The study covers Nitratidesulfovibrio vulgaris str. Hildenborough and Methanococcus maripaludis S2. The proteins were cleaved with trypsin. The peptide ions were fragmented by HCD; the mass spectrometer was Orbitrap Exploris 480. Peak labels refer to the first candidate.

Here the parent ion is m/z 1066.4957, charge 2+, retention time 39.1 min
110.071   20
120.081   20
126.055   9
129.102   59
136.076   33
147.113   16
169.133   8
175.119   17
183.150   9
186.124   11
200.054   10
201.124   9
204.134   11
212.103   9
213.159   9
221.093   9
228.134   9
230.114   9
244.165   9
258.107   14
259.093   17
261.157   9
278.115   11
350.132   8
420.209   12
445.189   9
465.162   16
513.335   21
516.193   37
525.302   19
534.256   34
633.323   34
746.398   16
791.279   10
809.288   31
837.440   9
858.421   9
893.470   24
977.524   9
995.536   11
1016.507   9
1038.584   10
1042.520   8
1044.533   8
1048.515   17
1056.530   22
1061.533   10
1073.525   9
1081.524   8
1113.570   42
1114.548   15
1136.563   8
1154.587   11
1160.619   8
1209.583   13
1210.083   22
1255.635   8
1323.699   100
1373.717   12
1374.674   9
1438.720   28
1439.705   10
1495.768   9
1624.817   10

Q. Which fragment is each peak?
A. 147.113 -> y1 +K, 420.209 -> y4 +GSE, 534.256 -> y5 +N, 633.323 -> y6 +V, 746.398 -> y7 +I, 893.470 -> y8 +F, 1056.530 -> y9 +Y, 1113.570 -> y10 +G, 1323.699 -> y12 +PL, 1438.720 -> y13 +D, 221.093 -> b2 +YG, 350.132 -> b3 +E, 465.162 -> b4 +D, 809.288 -> b7 +TQD, 129.102 -> y1-H2O, 791.279 -> b7-H2O, 212.103 -> internal TQ-H2O, 213.159 -> internal IV, 230.114 -> internal TQ, 120.081 -> imm. F, 136.076 -> imm. Y

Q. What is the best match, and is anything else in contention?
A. YGEDTQDPLGYFIVNGSEK (99%)

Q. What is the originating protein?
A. DNA-directed RNA polymerase (rpoB2, Q6LXJ0, Methanococcus maripaludis), residues 139 to 157.

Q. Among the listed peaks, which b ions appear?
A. b2, b3, b4 and b7.

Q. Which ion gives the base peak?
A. That peak, m/z 1323.699, is y12: the last 12 residues (PLGYFIVNGSEK), charge 1+.